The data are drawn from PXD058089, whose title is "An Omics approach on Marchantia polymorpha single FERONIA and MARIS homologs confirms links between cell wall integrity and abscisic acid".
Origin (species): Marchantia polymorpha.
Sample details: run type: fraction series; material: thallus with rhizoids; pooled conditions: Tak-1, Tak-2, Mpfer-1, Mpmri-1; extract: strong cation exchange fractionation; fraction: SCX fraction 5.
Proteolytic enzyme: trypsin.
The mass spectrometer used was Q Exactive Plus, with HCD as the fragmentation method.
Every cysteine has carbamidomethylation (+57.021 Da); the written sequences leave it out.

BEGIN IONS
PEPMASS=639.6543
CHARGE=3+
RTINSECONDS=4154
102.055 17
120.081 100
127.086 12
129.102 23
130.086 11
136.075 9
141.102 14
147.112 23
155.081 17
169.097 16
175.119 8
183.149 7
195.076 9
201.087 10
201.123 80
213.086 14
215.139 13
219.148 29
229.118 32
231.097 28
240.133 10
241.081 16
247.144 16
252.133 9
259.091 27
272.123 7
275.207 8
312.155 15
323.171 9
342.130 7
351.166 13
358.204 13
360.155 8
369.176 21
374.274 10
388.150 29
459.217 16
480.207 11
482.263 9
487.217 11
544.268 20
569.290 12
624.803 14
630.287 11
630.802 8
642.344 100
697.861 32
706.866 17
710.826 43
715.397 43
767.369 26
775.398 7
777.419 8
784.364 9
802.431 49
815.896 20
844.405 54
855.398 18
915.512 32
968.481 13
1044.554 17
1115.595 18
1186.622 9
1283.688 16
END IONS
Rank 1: EEFVEPAAELSPEDVKK
Certainty: firm
Not ruled out: none
Modifications: none
Calculated monoisotopic mass: 1915.9415 Da
Precursor mass error: -0.2 ppm
Bond coverage: 12 of 16
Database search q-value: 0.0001
Precursor neutral mass: 1915.941 Da
Order not fixed by the main ion series: F3-V4, P12-D14
Peaks accounted for: y1 = 147.112; y2 = 275.207; y3 = 374.274; y6 = 715.397; y6++ = 358.204; y7 = 802.431; y8 = 915.512; y9 = 1044.554; y10 = 1115.595; y11 = 1186.622; y12 = 1283.688; y12++ = 642.344; y13++ = 706.866; b2 = 259.091; y1-H2O = 129.102; y1-NH3 = 130.086; y13-H2O++ = 697.861; b2-H2O = 241.081; b3-H2O = 388.150; b4-H2O = 487.217; a1 = 102.055; a2 = 231.097; internal-PA-CO = 141.102; internal-PA = 169.097; internal-AE = 201.087; internal-LS = 201.123; internal-FV-CO = 219.148; internal-VE = 229.118; internal-PAA = 240.133; internal-FV = 247.144; internal-AAE = 272.123; internal-PED = 342.130; internal-EPAA = 369.176; internal-PAAEL = 482.263; internal-PEDVK = 569.290; imm F = 120.081